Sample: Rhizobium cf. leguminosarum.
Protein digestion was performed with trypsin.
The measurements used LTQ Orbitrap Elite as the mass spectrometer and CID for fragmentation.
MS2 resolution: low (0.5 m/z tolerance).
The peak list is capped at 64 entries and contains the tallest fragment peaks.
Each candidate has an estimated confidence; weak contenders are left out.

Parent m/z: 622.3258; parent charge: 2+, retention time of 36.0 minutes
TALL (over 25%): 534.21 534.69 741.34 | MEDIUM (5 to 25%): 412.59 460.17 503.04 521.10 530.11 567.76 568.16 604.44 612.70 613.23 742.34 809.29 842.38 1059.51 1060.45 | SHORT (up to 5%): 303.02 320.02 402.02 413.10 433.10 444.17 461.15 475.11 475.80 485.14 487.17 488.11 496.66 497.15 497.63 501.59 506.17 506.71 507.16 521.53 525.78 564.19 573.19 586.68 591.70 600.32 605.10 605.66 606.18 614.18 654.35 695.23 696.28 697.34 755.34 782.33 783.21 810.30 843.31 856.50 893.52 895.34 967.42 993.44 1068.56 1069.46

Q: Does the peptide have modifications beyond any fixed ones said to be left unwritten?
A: Yes, specifically carbamidomethylation on C4.

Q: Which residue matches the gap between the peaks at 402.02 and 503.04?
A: The spacing comes out at 101.02. That corresponds to threonine (T), residue mass 101.05.

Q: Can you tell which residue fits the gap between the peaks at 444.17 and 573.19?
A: For a gap of 129.02, the match is glutamate (E), with residue mass 129.04.

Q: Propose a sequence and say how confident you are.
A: AIGC(cam)TPAEAVVR
Confidence in the match: 99%

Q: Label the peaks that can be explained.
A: 402.02 b4, 444.17 y4, 475.11 a5, 485.14 b5-H2O, 503.04 b5, 521.10 y10-H2O 2+, 573.19 y5, 600.32 b6, 613.23 p-H2O 2+, 741.34 y7, 742.34 y7 13C, 782.33 b8-H2O, 842.38 y8, 1059.51 y10, 1060.45 y10 13C, 1069.46 b11

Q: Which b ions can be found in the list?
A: b4, b5, b6 and b11.

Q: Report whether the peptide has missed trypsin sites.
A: No missed cleavages.

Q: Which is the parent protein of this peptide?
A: 2-dehydro-3-deoxyglucarate aldolase (A4A59_35935, A0A154IQX2, Rhizobium leguminosarum), residues 63 to 74 (not unique: other genes encoding it, 1).

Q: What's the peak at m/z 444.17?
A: The annotation at m/z 444.17 is y4, which stands for the last 4 residues (AVVR), charge 1+.